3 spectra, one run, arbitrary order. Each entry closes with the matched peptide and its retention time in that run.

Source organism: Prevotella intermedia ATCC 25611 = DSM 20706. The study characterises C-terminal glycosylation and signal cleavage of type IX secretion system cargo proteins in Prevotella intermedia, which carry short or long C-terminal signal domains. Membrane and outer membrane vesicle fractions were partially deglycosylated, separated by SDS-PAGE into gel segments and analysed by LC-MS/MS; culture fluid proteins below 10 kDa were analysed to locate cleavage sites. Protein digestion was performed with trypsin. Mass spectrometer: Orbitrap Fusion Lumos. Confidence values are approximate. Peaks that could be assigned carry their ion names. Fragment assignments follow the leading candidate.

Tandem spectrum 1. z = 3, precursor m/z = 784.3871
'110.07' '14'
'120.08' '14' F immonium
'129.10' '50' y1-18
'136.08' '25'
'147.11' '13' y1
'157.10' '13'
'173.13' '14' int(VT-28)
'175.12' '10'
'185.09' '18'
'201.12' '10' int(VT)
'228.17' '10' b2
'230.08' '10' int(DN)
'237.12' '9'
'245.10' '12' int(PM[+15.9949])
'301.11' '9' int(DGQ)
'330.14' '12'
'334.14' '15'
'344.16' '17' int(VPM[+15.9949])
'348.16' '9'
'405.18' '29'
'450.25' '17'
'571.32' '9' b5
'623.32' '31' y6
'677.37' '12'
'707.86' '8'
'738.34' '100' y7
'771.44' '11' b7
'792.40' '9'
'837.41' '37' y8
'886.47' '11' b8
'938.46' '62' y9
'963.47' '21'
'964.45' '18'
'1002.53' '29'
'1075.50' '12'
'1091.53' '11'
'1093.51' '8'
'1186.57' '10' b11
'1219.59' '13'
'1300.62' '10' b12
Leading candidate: KVPM[+15.9949]VTVDGQDNITVN[+0.9840]GQGSFK (prob. 0.90); or KVP[+15.9949]MVTVDGQDNITVN[+0.9840]GQGSFK (prob. 0.05)
Eluted at 36.8 min

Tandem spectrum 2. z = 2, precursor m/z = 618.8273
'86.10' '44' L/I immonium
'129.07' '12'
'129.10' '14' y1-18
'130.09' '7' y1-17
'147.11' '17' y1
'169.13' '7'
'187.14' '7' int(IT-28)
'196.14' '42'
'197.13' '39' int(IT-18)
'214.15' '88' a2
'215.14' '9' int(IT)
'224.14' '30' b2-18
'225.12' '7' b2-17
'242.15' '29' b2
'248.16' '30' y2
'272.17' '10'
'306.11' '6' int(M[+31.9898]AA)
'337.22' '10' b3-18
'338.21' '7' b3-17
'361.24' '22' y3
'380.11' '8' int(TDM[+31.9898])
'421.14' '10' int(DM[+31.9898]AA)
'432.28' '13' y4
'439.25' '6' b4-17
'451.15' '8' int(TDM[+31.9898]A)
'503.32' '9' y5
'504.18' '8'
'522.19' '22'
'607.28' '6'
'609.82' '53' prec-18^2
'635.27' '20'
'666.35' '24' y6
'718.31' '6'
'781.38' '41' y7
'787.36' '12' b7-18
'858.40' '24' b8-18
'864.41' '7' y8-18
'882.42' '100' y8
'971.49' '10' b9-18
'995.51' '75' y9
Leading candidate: QIITDM[+31.9898]AALTK (prob. 0.90)
Eluted at 32.1 min

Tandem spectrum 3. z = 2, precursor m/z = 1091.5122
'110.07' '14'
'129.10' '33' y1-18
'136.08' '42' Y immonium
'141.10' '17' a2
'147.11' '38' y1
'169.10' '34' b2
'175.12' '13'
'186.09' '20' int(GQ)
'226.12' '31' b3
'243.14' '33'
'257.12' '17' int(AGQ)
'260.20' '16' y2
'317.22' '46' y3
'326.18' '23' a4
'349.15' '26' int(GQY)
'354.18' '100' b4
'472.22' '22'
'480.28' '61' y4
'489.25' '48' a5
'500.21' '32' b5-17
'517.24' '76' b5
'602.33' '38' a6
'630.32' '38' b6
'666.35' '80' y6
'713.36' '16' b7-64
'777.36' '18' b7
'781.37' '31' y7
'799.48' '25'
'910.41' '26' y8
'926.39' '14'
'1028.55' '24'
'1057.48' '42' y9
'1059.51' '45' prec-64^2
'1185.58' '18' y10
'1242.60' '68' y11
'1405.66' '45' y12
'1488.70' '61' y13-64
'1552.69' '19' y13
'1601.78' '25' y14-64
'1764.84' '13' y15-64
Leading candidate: PAGQYIM[+15.9949]YGKFEDGEYGIK (prob. 0.99)
Eluted at 43.0 min